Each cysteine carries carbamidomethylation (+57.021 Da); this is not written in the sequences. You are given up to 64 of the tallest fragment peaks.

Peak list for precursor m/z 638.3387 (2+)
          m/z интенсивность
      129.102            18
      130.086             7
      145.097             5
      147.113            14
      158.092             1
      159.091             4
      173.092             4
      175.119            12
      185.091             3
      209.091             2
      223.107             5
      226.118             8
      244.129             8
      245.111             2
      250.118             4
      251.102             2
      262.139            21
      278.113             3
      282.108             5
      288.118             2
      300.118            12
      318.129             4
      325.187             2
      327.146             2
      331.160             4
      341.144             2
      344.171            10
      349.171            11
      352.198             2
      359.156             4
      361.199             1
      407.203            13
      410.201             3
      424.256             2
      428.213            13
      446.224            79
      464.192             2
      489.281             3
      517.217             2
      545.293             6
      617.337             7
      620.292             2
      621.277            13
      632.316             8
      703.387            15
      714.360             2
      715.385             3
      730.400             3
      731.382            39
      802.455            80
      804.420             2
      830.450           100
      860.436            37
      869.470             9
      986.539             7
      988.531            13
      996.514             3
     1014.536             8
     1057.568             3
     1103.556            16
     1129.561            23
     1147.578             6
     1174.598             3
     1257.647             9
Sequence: SYRPGAVVPSDK
Confidence: high
PTMs: none
Calculated monoisotopic mass: 1274.6619 Da
Explained intensity: 73%
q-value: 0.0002
Precursor neutral mass: 1274.663 Da
Assignments:
m/z 129.102: y_1-H2O
m/z 130.086: y_1-NH3
m/z 147.113: y_1
m/z 185.091: int PS
m/z 223.107: a_2
m/z 226.118: int PGA
m/z 244.129: y_2-H2O
m/z 245.111: y_2-NH3
m/z 251.102: b_2
m/z 262.139: y_2
m/z 282.108: int PSD-H2O
m/z 300.118: int PSD
m/z 325.187: int PGAV
m/z 331.160: y_3-H2O
m/z 349.171: y_3
m/z 407.203: b_3
m/z 424.256: int PGAVV
m/z 428.213: y_4-H2O
m/z 446.224: y_4
m/z 545.293: y_5
m/z 632.316: b_6
m/z 703.387: a_7
m/z 714.360: b_7-NH3
m/z 731.382: b_7
m/z 802.455: a_8
m/z 830.450: b_8
m/z 869.470: y_9
m/z 986.539: a_10
m/z 1014.536: b_10
m/z 1129.561: b_11

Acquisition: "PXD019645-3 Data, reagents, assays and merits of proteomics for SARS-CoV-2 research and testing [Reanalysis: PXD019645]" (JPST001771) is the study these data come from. Recorded for this sample: material: cells. Enzyme used for proteolysis: trypsin. Acquisition instrument: Orbitrap Fusion Lumos.